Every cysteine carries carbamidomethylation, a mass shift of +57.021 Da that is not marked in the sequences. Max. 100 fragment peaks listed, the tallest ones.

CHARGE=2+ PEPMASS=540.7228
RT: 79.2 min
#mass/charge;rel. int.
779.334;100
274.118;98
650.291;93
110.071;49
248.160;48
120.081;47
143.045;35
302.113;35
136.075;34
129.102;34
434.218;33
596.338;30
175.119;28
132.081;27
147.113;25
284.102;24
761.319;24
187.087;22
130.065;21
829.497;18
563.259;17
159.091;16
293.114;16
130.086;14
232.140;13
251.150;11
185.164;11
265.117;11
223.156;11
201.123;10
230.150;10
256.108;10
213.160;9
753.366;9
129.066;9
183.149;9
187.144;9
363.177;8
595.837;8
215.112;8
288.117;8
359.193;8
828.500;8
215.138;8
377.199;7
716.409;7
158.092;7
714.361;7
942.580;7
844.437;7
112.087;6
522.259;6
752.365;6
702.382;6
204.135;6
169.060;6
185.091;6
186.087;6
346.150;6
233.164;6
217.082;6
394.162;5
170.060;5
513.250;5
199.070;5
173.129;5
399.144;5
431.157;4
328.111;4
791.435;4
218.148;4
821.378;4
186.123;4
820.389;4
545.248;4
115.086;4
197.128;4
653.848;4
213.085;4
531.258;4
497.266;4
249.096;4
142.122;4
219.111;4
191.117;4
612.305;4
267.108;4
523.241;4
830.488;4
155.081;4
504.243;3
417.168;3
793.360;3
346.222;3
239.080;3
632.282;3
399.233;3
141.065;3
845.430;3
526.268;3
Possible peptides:
  DWESEAMGR - 99%
Mods: none
Elemental formula: C44H65N13O17S
Mass error: -2.9 ppm
Organism: Mus musculus
Order taken from the database: D1-W2
Fragment annotation: y_1 at 175.119 | y_2 at 232.140 | y_3 at 363.177 | y_4 at 434.218 | y_5 at 563.259 | y_6 at 650.291 | y_7 at 779.334 | b_2 at 302.113 | b_3 at 431.157 | y_1-NH3 at 158.092 | y_2-NH3 at 215.112 | y_3-NH3 at 346.150 | y_5-H2O at 545.248 | y_6-H2O at 632.282 | y_7-H2O at 761.319 | b_2-H2O at 284.102 | a_2 at 274.118 | internal SEA at 288.117 | imm R-NH3 at 112.087 | imm W at 159.091

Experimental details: The sample is from Mus musculus. Digest: trypsin. Instrument: Orbitrap Exploris 480, HCD.